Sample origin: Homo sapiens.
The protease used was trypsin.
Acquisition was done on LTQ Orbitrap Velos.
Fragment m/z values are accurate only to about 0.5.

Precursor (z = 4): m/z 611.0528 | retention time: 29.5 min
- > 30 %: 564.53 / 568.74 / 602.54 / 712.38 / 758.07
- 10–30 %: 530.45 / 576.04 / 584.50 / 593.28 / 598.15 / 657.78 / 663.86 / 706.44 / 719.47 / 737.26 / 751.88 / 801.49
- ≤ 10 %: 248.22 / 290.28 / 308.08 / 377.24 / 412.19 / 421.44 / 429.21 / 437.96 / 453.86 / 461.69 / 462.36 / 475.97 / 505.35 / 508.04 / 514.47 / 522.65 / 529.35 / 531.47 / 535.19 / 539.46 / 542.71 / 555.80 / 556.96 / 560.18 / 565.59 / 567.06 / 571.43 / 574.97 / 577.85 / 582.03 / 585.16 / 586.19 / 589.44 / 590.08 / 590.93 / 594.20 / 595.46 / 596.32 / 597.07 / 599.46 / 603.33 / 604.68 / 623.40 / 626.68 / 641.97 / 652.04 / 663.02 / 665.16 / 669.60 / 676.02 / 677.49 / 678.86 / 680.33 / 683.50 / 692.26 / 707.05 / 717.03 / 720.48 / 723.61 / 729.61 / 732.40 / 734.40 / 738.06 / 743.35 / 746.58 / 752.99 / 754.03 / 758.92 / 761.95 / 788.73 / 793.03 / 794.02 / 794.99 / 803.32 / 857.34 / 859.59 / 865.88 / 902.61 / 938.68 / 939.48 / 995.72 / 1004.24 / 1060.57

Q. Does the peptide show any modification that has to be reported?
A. Yes. To report: carbamidomethylation on C16.

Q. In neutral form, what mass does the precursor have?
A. 2440.182 Da, found by subtracting 1.00728 from the m/z and multiplying the difference by 4.

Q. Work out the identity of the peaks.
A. 530.45 (y9²⁺), 623.40 (y10²⁺), 680.33 (y11²⁺), 737.26 (y12²⁺), 801.49 (y13²⁺), 758.07 (y18³⁺), 308.08 (b3), 712.38 (b6)

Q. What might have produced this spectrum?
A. AVHKEFQQNNWHAVGC(cam)GFRR
Estimated probability: 99%
Close rivals: none

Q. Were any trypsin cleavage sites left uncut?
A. Cleavage did not occur after K4 and R19; the total is 2.

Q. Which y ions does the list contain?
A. y9, y10, y11, y12, y13 and y18.

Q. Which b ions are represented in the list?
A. b3 and b6.